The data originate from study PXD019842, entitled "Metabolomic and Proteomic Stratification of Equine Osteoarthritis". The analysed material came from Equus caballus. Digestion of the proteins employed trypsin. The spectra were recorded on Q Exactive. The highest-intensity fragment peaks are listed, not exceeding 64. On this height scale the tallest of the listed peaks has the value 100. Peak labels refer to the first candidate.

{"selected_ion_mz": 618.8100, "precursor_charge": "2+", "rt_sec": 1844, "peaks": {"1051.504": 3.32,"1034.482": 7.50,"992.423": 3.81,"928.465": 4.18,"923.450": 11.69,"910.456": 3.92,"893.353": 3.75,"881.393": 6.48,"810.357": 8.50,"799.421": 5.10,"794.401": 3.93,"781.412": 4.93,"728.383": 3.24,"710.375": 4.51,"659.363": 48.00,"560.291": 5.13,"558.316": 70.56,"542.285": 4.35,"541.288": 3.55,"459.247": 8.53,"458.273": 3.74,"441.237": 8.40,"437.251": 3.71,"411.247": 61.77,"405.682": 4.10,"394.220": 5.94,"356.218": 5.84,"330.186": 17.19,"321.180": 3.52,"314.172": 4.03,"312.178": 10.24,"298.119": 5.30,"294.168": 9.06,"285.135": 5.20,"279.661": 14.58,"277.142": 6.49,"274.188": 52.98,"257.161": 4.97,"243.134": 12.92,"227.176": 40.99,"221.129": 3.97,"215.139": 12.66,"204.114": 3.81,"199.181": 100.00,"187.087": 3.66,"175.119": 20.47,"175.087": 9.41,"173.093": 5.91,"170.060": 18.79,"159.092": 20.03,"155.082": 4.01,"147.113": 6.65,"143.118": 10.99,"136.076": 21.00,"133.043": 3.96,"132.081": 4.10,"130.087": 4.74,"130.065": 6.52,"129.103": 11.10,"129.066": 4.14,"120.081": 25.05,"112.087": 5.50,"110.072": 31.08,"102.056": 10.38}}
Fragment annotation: 274.188 y2, 411.247 y3, 558.316 y4, 659.363 y5, 330.186 y5++, 810.357 y6, 405.682 y6++, 881.393 y7, 227.176 b2, 356.218 b3, 257.161 y2-NH3, 394.220 y3-NH3, 541.288 y4-NH3, 321.180 y5-H2O++, 992.423 y8-H2O, 199.181 a2, 215.139 int LE-CO, 243.134 int LE, 285.135 int FH, 294.168 int HR, 314.172 int LEA, 441.237 int FHR, 542.285 int TFHR, 102.056 immonium E, 110.072 immonium H, 112.087 immonium R-NH3, 120.081 immonium F
Sequences that fit:
1. LLEAC[+47.9847]TFHRV: probable, 90%
PTMs: trioxidation on C5 | Chemical formula: C53H85N15O17S | Intensity explained: 67% | Backbone bonds with an ion: 7 of 9 | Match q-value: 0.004 | Neutral mass: 1235.605 Da | Order taken from the database: R9-V10